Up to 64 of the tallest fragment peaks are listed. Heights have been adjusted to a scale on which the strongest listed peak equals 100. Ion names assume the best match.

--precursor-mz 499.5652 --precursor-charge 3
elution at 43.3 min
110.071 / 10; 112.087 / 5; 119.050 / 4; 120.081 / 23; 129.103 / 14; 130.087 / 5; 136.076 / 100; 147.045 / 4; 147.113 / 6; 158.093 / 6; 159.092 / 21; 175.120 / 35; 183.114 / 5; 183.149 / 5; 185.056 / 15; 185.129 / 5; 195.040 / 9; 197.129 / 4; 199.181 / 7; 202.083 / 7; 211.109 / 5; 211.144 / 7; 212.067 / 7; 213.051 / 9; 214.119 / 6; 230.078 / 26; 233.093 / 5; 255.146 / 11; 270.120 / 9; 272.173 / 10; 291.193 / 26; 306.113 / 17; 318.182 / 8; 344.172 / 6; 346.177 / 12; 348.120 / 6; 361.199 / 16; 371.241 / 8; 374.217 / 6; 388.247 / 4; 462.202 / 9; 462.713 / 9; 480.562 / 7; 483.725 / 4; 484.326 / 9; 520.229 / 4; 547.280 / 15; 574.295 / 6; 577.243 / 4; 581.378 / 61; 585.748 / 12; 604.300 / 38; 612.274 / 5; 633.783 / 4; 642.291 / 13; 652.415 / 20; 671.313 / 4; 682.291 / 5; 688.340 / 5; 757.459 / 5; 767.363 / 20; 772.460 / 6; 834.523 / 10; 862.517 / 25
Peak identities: y1 at 175.120, y3 at 374.217, y5 at 574.295, y6 at 688.340, y9(2+) at 520.229, y10(2+) at 585.748, y11(2+) at 642.291, y13(3+) at 480.562, b3 at 214.119, y1-NH3 at 158.093, y6-NH3 at 671.313, y11-NH3(2+) at 633.783, imm. R-NH3 at 112.087
Call: GGVIMDVVNAEQAR with a calcium ion in place of two protons (+37.947 Da) (unlocalised)
Assignment confidence: 40%
Competing matches: anything else - 60%
Measured neutral mass: 1495.674 Da

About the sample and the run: Species sampled: Triticum aestivum. Cleaved with trypsin. The experiment used HCD for fragmentation.